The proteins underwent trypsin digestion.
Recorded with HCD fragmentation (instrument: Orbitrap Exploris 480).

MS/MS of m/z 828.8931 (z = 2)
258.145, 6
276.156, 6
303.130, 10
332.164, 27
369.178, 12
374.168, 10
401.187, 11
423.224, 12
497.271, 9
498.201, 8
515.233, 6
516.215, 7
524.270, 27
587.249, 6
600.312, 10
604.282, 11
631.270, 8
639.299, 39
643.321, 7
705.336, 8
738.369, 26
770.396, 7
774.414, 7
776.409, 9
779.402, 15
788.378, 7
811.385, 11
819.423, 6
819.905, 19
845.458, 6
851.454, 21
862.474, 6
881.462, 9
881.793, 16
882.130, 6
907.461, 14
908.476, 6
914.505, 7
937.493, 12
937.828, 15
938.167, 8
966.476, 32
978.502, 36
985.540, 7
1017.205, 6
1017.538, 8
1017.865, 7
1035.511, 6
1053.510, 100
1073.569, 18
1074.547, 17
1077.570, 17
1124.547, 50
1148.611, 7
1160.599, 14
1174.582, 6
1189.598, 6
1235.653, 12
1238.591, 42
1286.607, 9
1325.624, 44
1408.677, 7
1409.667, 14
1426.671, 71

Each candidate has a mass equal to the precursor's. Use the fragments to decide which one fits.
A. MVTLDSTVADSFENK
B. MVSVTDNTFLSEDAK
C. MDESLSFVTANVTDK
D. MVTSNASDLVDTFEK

MVTSNASDLVDTFEK, listed as D. Matched b and y fragment ions: 3 for A, 1 for B, 0 for C and 14 for D.

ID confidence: almost certain
Ion assignments: 1053.510 is y9 | 1426.671 is y13 | 1124.547 is y10 | 1325.624 is y12 | 1238.591 is y11 | 639.299 is y5 | 966.476 is y8 | 332.164 is b3 | 524.270 is y4 | 738.369 is y6 | 851.454 is y7 | 423.224 is y3 | 604.282 is b6 | 401.187 is b4-H2O | 374.168 is int. TSNA | 303.130 is int. TSN | 516.215 is b5-NH3 | 276.156 is y2 | 515.233 is b5-H2O | 258.145 is y2-H2O | 587.249 is b6-NH3